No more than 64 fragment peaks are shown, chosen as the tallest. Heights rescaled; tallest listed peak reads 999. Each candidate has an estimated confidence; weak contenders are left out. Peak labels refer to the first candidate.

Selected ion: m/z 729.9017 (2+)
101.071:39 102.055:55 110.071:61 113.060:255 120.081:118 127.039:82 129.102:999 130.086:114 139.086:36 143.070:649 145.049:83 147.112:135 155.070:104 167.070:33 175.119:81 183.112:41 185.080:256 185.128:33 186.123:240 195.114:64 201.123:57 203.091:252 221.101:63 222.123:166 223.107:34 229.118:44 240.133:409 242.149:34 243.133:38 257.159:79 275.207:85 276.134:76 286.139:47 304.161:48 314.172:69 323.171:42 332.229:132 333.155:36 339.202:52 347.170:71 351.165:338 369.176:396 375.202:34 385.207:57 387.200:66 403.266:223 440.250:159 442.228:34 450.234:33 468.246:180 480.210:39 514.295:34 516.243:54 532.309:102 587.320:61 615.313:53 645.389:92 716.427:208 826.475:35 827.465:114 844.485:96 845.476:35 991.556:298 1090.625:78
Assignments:
147.112  y1
275.207  y2
332.229  y3
403.266  y4
532.309  y5
645.389  y6
716.427  y7
844.485  y8
991.556  y9
1090.625  y10
240.133  b2
369.176  b3
468.246  b4
615.313  b5
129.102  y1-H2O
130.086  y1-NH3
514.295  y5-H2O
826.475  y8-H2O
827.465  y8-NH3
222.123  b2-H2O
223.107  b2-NH3
351.165  b3-H2O
450.234  b4-H2O
440.250  a4
587.320  a5
185.128  internal AL
186.123  internal GK
201.123  internal EV-CO
229.118  internal EV
243.133  internal LE
257.159  internal AGK
276.134  internal FQ
314.172  internal ALE
347.170  internal FQA
375.202  internal VFQ
385.207  internal ALEA
442.228  internal QALE
101.071  imm. Q
102.055  imm. E
120.081  imm. F
Interpretation: (-17.03)-QKEVFQALEAGKK
Posterior probability: 0.99
Chemical formula: C66H107N17O20 | Calculated monoisotopic mass: 1457.7878 Da | Precursor error: +0.7 ppm | Backbone bonds with an ion: 11 of 12 | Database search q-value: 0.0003 | Protein: Xin actin-binding repeat-containing protein 1 (Xirp1, O70373) | Residues: 700-712 | Species: Mus musculus | Order taken from the database: Q1-K2

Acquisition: The sample was obtained from Mus musculus. Digestion was done with trypsin. Mass spectrometer: Q Exactive HF. Fragmentation method: HCD.